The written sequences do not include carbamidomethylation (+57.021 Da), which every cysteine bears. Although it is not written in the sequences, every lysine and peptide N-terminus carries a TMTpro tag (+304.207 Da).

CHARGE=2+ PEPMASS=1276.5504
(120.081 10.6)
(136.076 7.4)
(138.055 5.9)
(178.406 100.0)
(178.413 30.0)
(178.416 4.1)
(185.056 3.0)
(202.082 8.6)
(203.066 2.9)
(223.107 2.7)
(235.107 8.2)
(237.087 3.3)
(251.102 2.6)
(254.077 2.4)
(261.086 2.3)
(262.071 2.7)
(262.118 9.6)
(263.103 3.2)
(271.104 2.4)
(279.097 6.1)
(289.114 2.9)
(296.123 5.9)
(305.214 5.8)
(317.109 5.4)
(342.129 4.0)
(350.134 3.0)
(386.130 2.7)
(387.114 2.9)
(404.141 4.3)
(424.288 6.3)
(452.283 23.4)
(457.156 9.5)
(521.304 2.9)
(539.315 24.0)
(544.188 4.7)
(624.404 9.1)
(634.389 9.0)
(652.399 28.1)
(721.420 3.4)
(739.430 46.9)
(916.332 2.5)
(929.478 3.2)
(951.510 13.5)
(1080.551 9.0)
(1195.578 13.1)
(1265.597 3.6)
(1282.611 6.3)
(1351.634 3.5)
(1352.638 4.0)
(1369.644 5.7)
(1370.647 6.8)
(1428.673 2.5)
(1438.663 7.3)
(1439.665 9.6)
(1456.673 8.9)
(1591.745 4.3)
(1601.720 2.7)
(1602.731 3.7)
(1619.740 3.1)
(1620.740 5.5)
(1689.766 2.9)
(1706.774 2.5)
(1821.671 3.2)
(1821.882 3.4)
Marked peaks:
| m/z | ion |
|---|---|
| 296.123 | y2 |
| 452.283 | b1 |
| 539.315 | b2 |
| 652.399 | b3 |
| 739.430 | b4 |
| 951.510 | b6 |
| 1080.551 | b7 |
| 1195.578 | b8 |
| 1282.611 | b9 |
| 1369.644 | b10 |
| 1456.673 | b11 |
| 1619.740 | b12 |
| 1706.774 | b13 |
| 279.097 | y2-NH3 |
| 916.332 | y8-NH3 |
| 521.304 | b2-H2O |
| 634.389 | b3-H2O |
| 721.420 | b4-H2O |
| 1351.634 | b10-H2O |
| 1438.663 | b11-H2O |
| 1601.720 | b12-H2O |
| 424.288 | a1 |
| 624.404 | a3 |
| 1428.673 | a11 |
| 1591.745 | a12 |
| 185.056 | internal DS-H2O |
| 202.082 | internal SN |
| 203.066 | internal DS |
| 223.107 | internal SY-CO |
| 235.107 | internal DF-CO |
| 251.102 | internal SY |
| 262.118 | internal FN |
| 263.103 | internal DF |
| 271.104 | internal SSN-H2O |
| 289.114 | internal SSN |
| 317.109 | internal NSD |
| 342.129 | internal PDE |
| 350.134 | internal SDF |
| 404.141 | internal SNSD |
| 457.156 | internal PDED |
| 544.188 | internal PDEDS |
| 120.081 | Imm-F |
| 136.076 | Imm-Y |
| 305.214 | cleaved tag |
| 1352.638 | b10-H2O isotope |
| 1370.647 | b10 isotope |
| 1439.665 | b11-H2O isotope |
| 1602.731 | b12-H2O isotope |
| 1620.740 | b12 isotope |
Matches:
1. FSISPDEDSSSYSSNSDFNY (prob. 99%)
PTMs: only the fixed ones; Formula: C104[13C]7H155N23[15N]2O44; Calculated monoisotopic mass: 2551.0835 Da; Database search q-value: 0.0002; Source protein: Sodium-coupled neutral amino acid symporter 2 (SLC38A2, Q96QD8); Location: 9-28; Taxon: Homo sapiens; Observed mass: 2551.086 Da; Order not shown by the fragments: P5-D6, S14-F18, N19-Y20

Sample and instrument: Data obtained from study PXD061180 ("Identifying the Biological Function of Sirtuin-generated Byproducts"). Taxonomy: Homo sapiens. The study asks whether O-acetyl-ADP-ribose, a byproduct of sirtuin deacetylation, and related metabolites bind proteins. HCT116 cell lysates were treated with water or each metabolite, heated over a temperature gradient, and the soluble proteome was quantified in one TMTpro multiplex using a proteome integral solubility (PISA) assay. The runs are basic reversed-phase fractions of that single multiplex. The sample: strain: HCT116; material: cell lysate; extract: soluble fraction after 48-58 °C heat gradient; multiplexed treatments: water control, O-acetyl-ADP-ribose, ADP-ribose, nicotinamide, NAD, AMP (1 mM each). For digestion, trypsin was used. Spectra were acquired by HCD fragmentation; the instrument was Orbitrap Fusion Lumos.